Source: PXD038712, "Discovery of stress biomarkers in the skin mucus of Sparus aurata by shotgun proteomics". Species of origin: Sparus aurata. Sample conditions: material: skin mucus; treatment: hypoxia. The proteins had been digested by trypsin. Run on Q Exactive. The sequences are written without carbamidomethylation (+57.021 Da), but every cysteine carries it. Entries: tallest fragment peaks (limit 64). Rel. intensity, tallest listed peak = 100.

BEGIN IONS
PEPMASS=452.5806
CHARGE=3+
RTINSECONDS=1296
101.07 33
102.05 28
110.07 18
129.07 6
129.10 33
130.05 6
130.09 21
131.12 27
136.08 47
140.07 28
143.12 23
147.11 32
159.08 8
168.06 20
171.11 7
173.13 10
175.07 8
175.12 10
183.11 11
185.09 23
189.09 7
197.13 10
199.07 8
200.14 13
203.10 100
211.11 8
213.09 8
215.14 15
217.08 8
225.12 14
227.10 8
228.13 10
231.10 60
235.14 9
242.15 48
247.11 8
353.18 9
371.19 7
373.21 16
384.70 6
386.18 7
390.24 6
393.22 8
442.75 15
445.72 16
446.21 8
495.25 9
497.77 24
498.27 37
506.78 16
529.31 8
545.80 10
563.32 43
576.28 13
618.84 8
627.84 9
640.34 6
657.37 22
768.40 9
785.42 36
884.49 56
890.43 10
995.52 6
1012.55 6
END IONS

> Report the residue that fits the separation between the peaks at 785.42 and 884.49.
Taking the difference yields 99.07, in agreement with valine (V), residue mass 99.07.

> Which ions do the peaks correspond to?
{"147.11": "y1 +K", "373.21": "y3 +PE", "529.31": "y4 +R", "657.37": "y5 +Q", "785.42": "y6 +Q", "393.22": "y6²⁺", "884.49": "y7 +V", "442.75": "y7²⁺", "1012.55": "y8 +Q", "506.78": "y8²⁺", "563.32": "y9²⁺ +L", "627.84": "y10²⁺ +E", "231.10": "b2 +TE", "129.10": "y1-H2O", "130.09": "y1-NH3", "640.34": "y5-NH3", "768.40": "y6-NH3", "384.70": "y6-NH3²⁺", "995.52": "y8-NH3", "497.77": "y8-H2O²⁺", "498.27": "y8-NH3²⁺", "618.84": "y10-H2O²⁺", "213.09": "b2-H2O", "203.10": "a2", "200.14": "internal QV-CO", "227.10": "internal PE", "228.13": "internal QV", "242.15": "internal LQ", "353.18": "internal ELQ-H2O", "371.19": "internal ELQ", "101.07": "immonium Q", "102.05": "immonium E"}

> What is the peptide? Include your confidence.
TELQVQQRPEK
Assignment confidence: confident, 99%

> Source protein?
Tripartite motif containing 35-28 (trim35-28, A0A671WH86), residues 406 to 416.

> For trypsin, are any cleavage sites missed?
Missed sites: 0.